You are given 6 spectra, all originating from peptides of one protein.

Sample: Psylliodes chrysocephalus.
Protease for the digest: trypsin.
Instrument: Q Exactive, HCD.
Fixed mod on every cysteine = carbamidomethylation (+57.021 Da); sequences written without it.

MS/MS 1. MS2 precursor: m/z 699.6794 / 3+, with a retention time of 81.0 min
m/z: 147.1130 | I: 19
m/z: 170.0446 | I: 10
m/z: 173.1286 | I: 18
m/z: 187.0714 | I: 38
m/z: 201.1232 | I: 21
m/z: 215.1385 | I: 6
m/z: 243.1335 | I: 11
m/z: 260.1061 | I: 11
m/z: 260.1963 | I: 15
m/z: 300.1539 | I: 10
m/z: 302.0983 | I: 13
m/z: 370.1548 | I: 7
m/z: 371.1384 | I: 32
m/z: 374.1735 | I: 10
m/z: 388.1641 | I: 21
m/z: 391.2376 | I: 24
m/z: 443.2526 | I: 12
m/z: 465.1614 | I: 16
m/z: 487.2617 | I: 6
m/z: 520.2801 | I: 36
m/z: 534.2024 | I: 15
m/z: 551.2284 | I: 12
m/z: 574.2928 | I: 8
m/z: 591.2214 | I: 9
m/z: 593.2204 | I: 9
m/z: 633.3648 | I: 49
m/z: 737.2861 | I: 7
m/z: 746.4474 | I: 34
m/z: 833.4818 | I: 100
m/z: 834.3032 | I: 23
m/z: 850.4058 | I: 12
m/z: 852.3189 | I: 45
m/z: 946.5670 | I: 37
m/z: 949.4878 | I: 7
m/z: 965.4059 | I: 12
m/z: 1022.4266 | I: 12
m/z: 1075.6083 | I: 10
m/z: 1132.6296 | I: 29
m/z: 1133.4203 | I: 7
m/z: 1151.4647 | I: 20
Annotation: 147.1130 -> y1 | 173.1286 -> int. LS-CO | 187.0714 -> int. GE | 201.1232 -> int. LS | 215.1385 -> int. EL-CO | 243.1335 -> int. EL | 260.1061 -> b2 | 260.1963 -> y2 | 300.1539 -> int. LGE | 302.0983 -> int. GED | 370.1548 -> b3-H2O | 371.1384 -> b3-NH3 | 374.1735 -> int. IEM | 388.1641 -> b3 | 391.2376 -> y3 | 443.2526 -> int. ELSL | 465.1614 -> int. YGED | 487.2617 -> int. LIEM | 520.2801 -> y4 | 534.2024 -> b4-NH3 | 551.2284 -> b4 | 591.2214 -> b5-NH3 | 633.3648 -> y5 | 737.2861 -> b6 | 746.4474 -> y6 | 833.4818 -> y7 | 834.3032 -> b7-H2O | 852.3189 -> b7 | 946.5670 -> y8 | 965.4059 -> b8 | 1022.4266 -> b9 | 1075.6083 -> y9 | 1132.6296 -> y10 | 1151.4647 -> b10
Leading candidate: QMQYGEDLGELSLIEMLK (almost certain)

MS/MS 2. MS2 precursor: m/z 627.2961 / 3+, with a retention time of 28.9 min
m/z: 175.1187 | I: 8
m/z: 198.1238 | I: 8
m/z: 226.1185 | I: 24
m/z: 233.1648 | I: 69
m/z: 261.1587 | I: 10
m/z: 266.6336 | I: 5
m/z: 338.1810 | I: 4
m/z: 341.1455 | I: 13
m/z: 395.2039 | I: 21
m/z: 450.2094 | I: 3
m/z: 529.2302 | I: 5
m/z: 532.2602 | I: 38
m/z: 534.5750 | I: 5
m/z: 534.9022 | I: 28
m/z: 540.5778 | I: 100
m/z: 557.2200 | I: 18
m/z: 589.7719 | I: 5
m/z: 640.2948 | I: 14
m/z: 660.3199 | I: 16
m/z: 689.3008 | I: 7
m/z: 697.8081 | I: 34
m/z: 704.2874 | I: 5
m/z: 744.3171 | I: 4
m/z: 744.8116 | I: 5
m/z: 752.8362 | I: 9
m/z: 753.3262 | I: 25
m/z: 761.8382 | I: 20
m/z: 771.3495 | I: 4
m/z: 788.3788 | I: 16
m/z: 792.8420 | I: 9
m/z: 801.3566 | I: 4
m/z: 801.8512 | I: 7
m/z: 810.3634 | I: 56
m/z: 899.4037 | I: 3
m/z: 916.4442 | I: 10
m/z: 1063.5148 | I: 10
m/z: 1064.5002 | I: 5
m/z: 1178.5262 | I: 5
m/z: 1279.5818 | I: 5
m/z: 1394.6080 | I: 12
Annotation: 175.1187 -> y1 | 198.1238 -> int. PQ-CO | 226.1185 -> int. PQ | 233.1648 -> a2 | 261.1587 -> b2 | 266.6336 -> y4++ | 338.1810 -> y2 | 341.1455 -> int. PQD | 395.2039 -> y3 | 450.2094 -> y7-NH3++ | 532.2602 -> y4 | 540.5778 -> y13+++ | 557.2200 -> int. PQDTD | 589.7719 -> y9++ | 640.2948 -> y10++ | 660.3199 -> y5 | 689.3008 -> y11-NH3++ | 697.8081 -> y11++ | 704.2874 -> int. PQDTDF | 752.8362 -> y12-H2O++ | 753.3262 -> y12-NH3++ | 761.8382 -> y12++ | 771.3495 -> y6-NH3 | 788.3788 -> y6 | 801.3566 -> y13-H2O++ | 801.8512 -> y13-NH3++ | 810.3634 -> y13++ | 899.4037 -> y7-NH3 | 916.4442 -> y7 | 1063.5148 -> y8 | 1178.5262 -> y9 | 1279.5818 -> y10 | 1394.6080 -> y11
Leading candidate: FIPQDTDFQQQHGYR (almost certain)

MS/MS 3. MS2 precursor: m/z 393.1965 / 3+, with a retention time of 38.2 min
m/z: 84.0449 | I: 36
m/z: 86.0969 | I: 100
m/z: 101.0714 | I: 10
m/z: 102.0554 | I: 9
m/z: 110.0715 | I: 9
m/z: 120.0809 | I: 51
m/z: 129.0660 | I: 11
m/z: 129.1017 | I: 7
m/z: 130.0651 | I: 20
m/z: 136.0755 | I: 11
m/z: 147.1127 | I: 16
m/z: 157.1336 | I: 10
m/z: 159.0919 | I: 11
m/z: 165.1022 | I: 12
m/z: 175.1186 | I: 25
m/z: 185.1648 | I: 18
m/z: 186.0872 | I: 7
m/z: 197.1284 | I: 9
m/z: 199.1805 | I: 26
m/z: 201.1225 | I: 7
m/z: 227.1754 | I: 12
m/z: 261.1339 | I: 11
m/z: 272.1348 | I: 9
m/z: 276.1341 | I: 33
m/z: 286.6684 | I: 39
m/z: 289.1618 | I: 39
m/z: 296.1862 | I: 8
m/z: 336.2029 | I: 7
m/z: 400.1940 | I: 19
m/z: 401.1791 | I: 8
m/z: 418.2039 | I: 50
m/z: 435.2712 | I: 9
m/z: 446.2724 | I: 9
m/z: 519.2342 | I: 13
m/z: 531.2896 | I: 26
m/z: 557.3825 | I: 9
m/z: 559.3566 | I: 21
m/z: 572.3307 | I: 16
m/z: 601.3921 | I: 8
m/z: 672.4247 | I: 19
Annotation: 84.0449 -> immonium E-H2O | 86.0969 -> immonium L/I | 101.0714 -> immonium Q | 102.0554 -> immonium E | 120.0809 -> immonium F | 159.0919 -> immonium W | 175.1186 -> y1 | 186.0872 -> int. GQ | 272.1348 -> y2-NH3 | 276.1341 -> b2 | 289.1618 -> y2 | 400.1940 -> y3-H2O | 401.1791 -> y3-NH3 | 418.2039 -> y3 | 519.2342 -> b4 | 531.2896 -> y4
Leading candidate: FQWGQLENR (almost certain)

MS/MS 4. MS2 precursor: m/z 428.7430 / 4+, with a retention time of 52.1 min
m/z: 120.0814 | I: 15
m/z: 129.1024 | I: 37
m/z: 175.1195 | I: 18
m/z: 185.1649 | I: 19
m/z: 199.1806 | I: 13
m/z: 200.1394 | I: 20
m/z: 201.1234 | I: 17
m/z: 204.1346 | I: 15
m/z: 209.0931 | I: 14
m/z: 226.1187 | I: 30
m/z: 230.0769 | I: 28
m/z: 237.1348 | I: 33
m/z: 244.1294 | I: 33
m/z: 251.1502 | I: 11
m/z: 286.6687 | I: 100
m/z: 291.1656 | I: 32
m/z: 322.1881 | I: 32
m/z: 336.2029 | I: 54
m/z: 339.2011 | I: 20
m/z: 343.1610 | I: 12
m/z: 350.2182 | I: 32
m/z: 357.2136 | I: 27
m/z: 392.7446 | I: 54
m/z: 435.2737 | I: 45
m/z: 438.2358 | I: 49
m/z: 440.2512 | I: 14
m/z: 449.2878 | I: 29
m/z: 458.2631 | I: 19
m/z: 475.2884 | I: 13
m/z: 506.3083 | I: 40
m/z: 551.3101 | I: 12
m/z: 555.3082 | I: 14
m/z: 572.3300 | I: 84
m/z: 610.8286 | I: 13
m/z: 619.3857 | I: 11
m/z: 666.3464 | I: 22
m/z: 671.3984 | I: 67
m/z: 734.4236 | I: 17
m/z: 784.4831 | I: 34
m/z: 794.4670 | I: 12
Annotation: 120.0814 -> immonium F | 175.1195 -> y1 | 226.1187 -> b2-H2O | 230.0769 -> int. DN | 237.1348 -> int. VH | 244.1294 -> b2 | 251.1502 -> int. HI | 286.6687 -> y4++ | 322.1881 -> y2 | 336.2029 -> y5++ | 339.2011 -> b3-H2O | 343.1610 -> int. DNI | 350.2182 -> int. LVH | 357.2136 -> b3 | 392.7446 -> y6++ | 435.2737 -> y3 | 440.2512 -> b4-H2O | 449.2878 -> y7++ | 458.2631 -> b4 | 506.3083 -> y8++ | 555.3082 -> y4-NH3 | 572.3300 -> y4 | 671.3984 -> y5 | 784.4831 -> y6
Leading candidate: DKITQDNILVHIFR (almost certain)

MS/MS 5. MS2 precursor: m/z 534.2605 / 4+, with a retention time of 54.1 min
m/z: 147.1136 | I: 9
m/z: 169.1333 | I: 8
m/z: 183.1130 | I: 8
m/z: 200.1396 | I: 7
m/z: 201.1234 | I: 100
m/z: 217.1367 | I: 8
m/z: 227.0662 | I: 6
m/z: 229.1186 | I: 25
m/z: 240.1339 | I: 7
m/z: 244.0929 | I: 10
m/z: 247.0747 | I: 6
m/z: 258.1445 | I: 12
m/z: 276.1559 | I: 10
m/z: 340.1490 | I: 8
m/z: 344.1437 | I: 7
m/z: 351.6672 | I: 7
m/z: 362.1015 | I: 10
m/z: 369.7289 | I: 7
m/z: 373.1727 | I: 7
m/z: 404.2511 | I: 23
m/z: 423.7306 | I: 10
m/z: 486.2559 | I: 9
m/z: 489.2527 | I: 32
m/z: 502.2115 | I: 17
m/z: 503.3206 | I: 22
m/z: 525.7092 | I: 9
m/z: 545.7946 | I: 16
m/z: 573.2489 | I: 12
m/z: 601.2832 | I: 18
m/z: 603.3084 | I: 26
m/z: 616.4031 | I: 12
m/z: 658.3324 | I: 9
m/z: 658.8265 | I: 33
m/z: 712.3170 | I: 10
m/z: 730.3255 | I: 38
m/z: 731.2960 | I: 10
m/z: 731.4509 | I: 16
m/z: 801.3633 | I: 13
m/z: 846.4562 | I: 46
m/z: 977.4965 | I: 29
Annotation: 147.1136 -> y1 | 201.1234 -> a2 | 229.1186 -> b2 | 244.0929 -> int. QD | 247.0747 -> int. MD | 258.1445 -> y2-H2O | 276.1559 -> y2 | 344.1437 -> int. DDI | 362.1015 -> int. MDD | 373.1727 -> int. KED | 404.2511 -> y3 | 423.7306 -> y7++ | 486.2559 -> b4 | 489.2527 -> y8++ | 502.2115 -> int. KEDE | 503.3206 -> y4 | 545.7946 -> y9++ | 601.2832 -> b5 | 603.3084 -> y10++ | 616.4031 -> y5 | 658.3324 -> y11-H2O++ | 658.8265 -> y11-NH3++ | 712.3170 -> b6-H2O | 730.3255 -> b6 | 801.3633 -> b7 | 846.4562 -> y7 | 977.4965 -> y8
Leading candidate: DLKEDEAQDLMDDIVKEK (almost certain)

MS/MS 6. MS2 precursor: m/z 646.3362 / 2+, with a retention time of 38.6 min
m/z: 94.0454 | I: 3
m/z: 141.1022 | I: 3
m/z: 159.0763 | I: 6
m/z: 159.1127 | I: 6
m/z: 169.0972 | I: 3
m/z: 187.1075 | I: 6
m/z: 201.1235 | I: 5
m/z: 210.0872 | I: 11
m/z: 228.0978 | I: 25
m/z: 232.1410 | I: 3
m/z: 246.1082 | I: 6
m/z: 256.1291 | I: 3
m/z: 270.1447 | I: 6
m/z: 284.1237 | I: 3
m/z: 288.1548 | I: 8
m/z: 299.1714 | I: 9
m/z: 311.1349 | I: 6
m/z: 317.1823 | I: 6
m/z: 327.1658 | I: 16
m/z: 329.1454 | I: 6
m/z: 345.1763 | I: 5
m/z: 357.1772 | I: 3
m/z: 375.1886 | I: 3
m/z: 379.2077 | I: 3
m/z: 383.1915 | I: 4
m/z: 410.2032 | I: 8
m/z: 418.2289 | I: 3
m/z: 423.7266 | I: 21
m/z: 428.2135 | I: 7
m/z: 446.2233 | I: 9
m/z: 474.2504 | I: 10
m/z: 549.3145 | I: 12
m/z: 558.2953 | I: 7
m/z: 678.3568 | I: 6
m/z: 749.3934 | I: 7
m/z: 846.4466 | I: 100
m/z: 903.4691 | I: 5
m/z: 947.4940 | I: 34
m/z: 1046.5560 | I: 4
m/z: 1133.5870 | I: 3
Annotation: 141.1022 -> int. PA-CO | 159.0763 -> b2 | 159.1127 -> int. SV-CO | 169.0972 -> int. PA | 187.1075 -> int. SV | 201.1235 -> int. VT | 228.0978 -> b3-H2O | 232.1410 -> y2 | 246.1082 -> b3 | 270.1447 -> int. TPA | 288.1548 -> int. SVT | 317.1823 -> a4 | 327.1658 -> b4-H2O | 345.1763 -> b4 | 375.1886 -> int. SSVT | 379.2077 -> y3 | 418.2289 -> a5 | 423.7266 -> y8++ | 428.2135 -> b5-H2O | 446.2233 -> b5 | 474.2504 -> y9++ | 549.3145 -> y5 | 558.2953 -> y11-H2O++ | 678.3568 -> y6 | 749.3934 -> y7 | 846.4466 -> y8 | 947.4940 -> y9 | 1046.5560 -> y10 | 1133.5870 -> y11
Leading candidate: ASSVTPAEGLFGR (almost certain)

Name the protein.
Uncharacterized protein (PSYICH_LOCUS2143, A0A9P0CI49).

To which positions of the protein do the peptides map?
DKITQDNILVHIFR (95-108), DLKEDEAQDLMDDIVKEK (154-171), ASSVTPAEGLFGR (189-201), QMQYGEDLGELSLIEMLK (239-256), FQWGQLENR (312-320), FIPQDTDFQQQHGYR (352-366).

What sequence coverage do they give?
87 of 372 residues (23%).